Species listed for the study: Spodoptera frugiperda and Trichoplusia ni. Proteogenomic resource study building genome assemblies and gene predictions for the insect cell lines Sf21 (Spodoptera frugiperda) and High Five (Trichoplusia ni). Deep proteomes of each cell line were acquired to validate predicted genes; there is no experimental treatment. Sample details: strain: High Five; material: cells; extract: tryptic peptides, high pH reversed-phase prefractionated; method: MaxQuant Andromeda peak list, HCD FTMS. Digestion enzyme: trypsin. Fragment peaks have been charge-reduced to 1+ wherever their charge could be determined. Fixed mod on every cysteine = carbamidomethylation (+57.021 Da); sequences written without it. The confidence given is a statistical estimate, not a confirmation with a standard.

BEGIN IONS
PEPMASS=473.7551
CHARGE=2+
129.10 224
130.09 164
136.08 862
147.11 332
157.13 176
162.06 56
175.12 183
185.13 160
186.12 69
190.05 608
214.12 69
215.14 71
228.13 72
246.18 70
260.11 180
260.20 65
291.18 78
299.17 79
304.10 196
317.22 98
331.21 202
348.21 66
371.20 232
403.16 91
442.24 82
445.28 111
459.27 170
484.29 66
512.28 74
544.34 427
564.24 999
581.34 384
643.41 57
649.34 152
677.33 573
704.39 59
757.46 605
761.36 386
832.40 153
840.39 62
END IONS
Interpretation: (ac)-M(ox)NVVQAVK
Confidence: high
Other possibilities: none found
Elemental formula: C40H71N11O13S; Calculated monoisotopic mass: 945.4954 Da; Error: +0.3 ppm; Intensity explained: 36%; Taxon: Trichoplusia ni; Neutral mass: 945.496 Da; Order not fixed by the main ion series: none
What each peak is:
- y1-H2O, 129.10
- y1-NH3, 130.09
- y1, 147.11
- a1, 162.06
- b1, 190.05
- y2, 246.18
- int VQA, 299.17
- b2, 304.10
- y3, 317.22
- b3, 403.16
- y4, 445.28
- y5, 544.34
- y6, 643.41
- y7, 757.46